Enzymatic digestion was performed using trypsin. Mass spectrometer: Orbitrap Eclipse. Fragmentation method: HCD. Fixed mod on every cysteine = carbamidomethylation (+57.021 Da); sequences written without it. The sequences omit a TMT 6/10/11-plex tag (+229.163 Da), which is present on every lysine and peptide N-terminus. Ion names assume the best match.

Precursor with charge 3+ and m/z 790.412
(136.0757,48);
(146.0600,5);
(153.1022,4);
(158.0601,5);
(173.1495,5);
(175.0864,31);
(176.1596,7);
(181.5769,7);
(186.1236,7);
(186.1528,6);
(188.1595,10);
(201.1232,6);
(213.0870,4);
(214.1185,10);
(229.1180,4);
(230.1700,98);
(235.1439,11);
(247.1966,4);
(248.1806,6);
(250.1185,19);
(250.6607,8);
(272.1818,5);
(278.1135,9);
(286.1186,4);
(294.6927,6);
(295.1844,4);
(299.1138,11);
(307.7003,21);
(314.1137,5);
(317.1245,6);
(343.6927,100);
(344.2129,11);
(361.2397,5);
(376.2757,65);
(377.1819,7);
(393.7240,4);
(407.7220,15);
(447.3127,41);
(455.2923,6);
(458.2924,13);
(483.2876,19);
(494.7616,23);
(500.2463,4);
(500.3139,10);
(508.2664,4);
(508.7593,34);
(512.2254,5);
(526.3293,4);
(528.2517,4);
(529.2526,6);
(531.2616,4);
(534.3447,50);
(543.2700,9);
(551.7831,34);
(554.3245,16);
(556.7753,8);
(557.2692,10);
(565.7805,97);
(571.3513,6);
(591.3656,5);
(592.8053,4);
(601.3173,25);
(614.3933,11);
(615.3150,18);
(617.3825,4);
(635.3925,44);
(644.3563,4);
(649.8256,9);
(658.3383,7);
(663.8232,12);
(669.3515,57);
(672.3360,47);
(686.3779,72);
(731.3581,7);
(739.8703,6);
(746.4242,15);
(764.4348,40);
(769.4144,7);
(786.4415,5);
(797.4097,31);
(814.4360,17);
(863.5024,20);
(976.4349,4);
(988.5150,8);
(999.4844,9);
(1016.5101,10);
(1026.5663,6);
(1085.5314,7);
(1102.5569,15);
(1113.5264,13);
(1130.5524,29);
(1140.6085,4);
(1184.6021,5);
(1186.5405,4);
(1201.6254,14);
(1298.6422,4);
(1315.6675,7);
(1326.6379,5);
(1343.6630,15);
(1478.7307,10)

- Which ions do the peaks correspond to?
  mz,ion
136.0757,immonium Y
186.1236,internal NV-CO
201.1232,internal VE-CO
214.1185,internal NV
229.1180,internal VE
230.1700,tag ion
250.1185,internal NY-CO
250.6607,b2++
278.1135,internal NY
317.1245,internal W(+15.99)N
343.6927,b4++
344.2129,b1
376.2757,y1
377.1819,internal VNY
407.7220,b5++
447.3127,y2
483.2876,b2-NH3
500.2463,b6-NH3++
500.3139,b2
508.7593,b6++
534.3447,y3
554.3245,b3-NH3
556.7753,b7-H2O++
557.2692,b7-NH3++
565.7805,b7++
571.3513,b3
615.3150,b8++
617.3825,y4-H2O
635.3925,y4
663.8232,b9-NH3++
669.3515,b4-NH3
672.3360,b9++
686.3779,b4
746.4242,y5-H2O
764.4348,y5
786.4415,a5
797.4097,b5-NH3
814.4360,b5
863.5024,y6
988.5150,a6
999.4844,b6-NH3
1016.5101,b6
1026.5663,y7
1102.5569,a7
1113.5264,b7-NH3
1130.5524,b7
1140.6085,y8
1315.6675,a9
1326.6379,b9-NH3
1343.6630,b9

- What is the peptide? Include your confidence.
  1. NRADQW(+15.99)NVNYVETSAK (0.90)

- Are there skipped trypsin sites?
  The sequence shows 1: after R2.

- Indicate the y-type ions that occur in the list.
  y1, y2, y3, y4, y5, y6, y7 and y8.

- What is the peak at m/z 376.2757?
  Peak at m/z 376.2757, assigned y1: the last residue (K), charge 1+.